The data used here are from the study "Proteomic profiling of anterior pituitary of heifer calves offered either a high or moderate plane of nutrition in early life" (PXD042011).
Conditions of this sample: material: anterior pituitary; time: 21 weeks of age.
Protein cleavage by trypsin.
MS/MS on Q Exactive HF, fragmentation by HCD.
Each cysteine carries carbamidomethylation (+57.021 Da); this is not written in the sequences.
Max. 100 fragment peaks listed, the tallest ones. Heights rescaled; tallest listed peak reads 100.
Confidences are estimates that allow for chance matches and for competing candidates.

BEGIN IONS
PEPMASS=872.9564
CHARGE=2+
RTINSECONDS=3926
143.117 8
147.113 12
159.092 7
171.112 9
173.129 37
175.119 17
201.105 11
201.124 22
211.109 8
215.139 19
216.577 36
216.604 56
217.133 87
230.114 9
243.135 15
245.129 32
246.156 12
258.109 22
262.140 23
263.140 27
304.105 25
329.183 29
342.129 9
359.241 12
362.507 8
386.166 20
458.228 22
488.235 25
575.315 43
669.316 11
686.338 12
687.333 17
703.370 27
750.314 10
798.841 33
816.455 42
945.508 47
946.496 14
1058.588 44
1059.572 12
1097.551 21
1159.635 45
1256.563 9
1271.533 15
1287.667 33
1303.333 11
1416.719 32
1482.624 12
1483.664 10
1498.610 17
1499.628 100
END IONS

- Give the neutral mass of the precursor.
  Using (m/z − 1.00728) × 2, the mass is 1743.898 Da.

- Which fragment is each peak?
  175.12 y1 +R, 246.16 y2 +A, 359.24 y3 +L, 575.32 y5 +SE, 703.37 y6 +Q, 816.46 y7 +L, 945.51 y8 +E, 1058.59 y9 +L, 1159.64 y10 +T, 201.12 b2 +SL, 329.18 b3 +Q, 458.23 b4 +E, 687.33 b6 +QT, 669.32 b6-H2O, 173.13 a2, 215.14 int TL, 230.11 int QT, 243.14 int LE, 258.11 int QE, 386.17 int QEQ

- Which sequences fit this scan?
  SLQEQTLELQSELAR (confident)

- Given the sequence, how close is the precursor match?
  Expected m/z 872.9574; deviation -1.2 ppm.

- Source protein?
  Nucleoprotein TPR (TPR, A0AAA9T4R9), residues 1587 to 1601.

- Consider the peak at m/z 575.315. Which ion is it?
  m/z 575.315: y5, the last 5 residues (SELAR), charge 1+.